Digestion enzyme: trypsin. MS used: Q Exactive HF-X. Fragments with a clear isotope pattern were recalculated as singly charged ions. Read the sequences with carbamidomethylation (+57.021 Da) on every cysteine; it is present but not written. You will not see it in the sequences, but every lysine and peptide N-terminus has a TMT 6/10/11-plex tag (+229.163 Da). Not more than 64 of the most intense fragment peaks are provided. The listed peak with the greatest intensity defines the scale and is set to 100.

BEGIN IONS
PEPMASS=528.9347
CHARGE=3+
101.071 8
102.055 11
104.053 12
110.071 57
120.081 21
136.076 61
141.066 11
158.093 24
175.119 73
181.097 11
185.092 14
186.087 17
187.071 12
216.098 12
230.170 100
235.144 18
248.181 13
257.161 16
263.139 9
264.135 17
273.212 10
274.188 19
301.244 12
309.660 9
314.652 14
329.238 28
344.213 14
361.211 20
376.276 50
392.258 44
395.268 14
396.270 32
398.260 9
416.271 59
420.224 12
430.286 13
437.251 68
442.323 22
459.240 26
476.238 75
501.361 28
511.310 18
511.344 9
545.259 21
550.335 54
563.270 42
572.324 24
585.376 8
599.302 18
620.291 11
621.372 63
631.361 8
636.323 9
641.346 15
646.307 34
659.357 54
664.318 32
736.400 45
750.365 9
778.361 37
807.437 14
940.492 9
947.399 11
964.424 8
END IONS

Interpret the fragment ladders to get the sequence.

Neutral precursor mass: 1583.782 Da, from m/z 528.9347 at charge 3+.

The y ladder begins at 19.018 (water plus a proton) and is read from the C-terminus:
y1 175.119: +156.101 = R
y2 274.188: +99.069 = V
y3 437.251: +163.063 = Y
y4 550.335: +113.084 = L/I
y5 621.372: +71.037 = A
y6 736.400: +115.028 = D
y7 807.437: +71.037 = A
Final y -> MH+: 777.35 = a gap (residues unknown)

The b series goes from the N-terminus, and its starting value is a proton (1.007):
b1 361.211: +360.204 = M with the terminal +229.16
b2 476.238: +115.027 = D
b3 563.270: +87.032 = S
b4 664.318: +101.048 = T
b5 778.361: +114.043 = N
b(n) 964.424: +186.063 = a gap that could be W, or A + D, or E + G

The spectrum matches MDSTNADALYVR, whose calculated mass is 1583.782 Da. The masses do not tell L from I, so that choice is not read from the ladders.

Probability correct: 0.99
Fragment assignments: y1+ at 175.119 | y2+ at 274.188 | y3+ at 437.251 | y4+ at 550.335 | y5+ at 621.372 | y6+ at 736.400 | y7+ at 807.437 | b1+ at 361.211 | b2+ at 476.238 | b3+ at 563.270 | b4+ at 664.318 | b5+ at 778.361 | b7+ at 964.424 | y1-NH3+ at 158.093 | y2-NH3+ at 257.161 | y3-NH3+ at 420.224 | b3-H2O+ at 545.259 | b4-H2O+ at 646.307 | b7-NH3+ at 947.399 | a4+ at 636.323 | a5+ at 750.365 | int NA at 186.087 | int AD at 187.071 | int TN at 216.098 | int YV-CO at 235.144 | int YV at 263.139 | immonium M at 104.053 | immonium Y at 136.076 | tag ion at 230.170